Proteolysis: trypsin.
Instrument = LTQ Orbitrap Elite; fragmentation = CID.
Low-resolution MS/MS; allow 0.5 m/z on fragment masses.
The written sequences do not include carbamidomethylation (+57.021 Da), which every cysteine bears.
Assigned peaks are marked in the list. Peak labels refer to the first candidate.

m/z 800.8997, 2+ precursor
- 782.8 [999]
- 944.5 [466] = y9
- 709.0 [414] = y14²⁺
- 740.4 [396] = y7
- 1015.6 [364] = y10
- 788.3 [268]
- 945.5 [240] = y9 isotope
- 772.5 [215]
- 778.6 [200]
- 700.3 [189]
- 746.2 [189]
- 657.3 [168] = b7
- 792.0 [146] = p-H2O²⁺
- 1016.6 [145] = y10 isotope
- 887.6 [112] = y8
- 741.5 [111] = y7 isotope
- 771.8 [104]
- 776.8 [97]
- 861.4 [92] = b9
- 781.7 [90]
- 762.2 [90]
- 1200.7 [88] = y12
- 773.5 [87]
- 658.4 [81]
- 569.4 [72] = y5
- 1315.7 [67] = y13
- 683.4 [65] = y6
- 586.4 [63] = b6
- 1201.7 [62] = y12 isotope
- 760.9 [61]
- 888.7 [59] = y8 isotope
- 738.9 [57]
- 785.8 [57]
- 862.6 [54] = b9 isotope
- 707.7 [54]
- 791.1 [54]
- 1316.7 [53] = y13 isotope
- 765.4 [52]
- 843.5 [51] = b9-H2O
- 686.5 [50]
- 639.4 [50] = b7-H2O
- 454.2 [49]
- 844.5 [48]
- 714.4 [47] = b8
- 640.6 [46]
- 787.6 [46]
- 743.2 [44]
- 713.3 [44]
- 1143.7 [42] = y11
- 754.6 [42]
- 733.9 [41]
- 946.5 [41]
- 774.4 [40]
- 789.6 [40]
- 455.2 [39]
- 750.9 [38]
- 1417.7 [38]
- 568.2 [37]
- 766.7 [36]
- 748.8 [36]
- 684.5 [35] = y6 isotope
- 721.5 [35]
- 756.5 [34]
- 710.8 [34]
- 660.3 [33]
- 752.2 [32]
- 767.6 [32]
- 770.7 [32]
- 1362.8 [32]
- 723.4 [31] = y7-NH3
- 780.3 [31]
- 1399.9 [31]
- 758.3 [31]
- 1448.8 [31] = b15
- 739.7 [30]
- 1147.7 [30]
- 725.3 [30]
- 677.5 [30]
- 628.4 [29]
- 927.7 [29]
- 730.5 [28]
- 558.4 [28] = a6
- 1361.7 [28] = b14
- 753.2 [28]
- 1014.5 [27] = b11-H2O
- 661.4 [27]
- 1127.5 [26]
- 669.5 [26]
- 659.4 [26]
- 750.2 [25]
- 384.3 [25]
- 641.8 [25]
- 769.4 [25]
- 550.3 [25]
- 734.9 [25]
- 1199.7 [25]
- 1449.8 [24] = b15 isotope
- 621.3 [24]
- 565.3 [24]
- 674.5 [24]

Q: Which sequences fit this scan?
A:
- AITDGQAGFGNDTLSK(+6) (99%)